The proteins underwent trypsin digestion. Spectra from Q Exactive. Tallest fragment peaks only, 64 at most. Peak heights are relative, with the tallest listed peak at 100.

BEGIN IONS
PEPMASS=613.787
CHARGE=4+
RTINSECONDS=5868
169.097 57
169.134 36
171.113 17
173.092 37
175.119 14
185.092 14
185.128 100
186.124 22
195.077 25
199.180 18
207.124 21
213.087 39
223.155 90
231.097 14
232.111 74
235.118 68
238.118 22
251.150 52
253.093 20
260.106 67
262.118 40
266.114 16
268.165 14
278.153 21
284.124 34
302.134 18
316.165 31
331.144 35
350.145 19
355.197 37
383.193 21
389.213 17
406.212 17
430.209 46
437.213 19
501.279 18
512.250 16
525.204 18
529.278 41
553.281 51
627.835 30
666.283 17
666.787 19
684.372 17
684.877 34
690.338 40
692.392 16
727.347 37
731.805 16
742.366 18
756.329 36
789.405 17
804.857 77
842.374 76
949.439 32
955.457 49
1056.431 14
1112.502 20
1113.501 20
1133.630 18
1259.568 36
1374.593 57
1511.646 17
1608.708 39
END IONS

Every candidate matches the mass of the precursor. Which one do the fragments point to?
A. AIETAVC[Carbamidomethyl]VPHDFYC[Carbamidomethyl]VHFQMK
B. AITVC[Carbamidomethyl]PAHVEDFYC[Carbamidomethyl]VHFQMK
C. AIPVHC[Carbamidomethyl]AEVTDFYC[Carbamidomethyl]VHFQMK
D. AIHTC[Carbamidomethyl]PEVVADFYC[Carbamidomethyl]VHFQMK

(A)

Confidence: 0.99
Interpreted peaks: 185.128: b2, 804.857: y12++, 1374.593: y10, 553.281: y4, 430.209: int(AVC[Carbamidomethyl]V), 690.338: y5, 1608.708: y12, 727.347: b7-H2O, 1259.568: y9, 756.329: y11++, 331.144: int(AVC[Carbamidomethyl]), 284.124: int(ETA-H2O), 949.439: y7, 278.153: y2, 1113.501: y8 M+1, 1112.502: y8, 350.145: int(PHD), 302.134: int(ETA), 789.405: y6, 406.212: y3, 1511.646: y11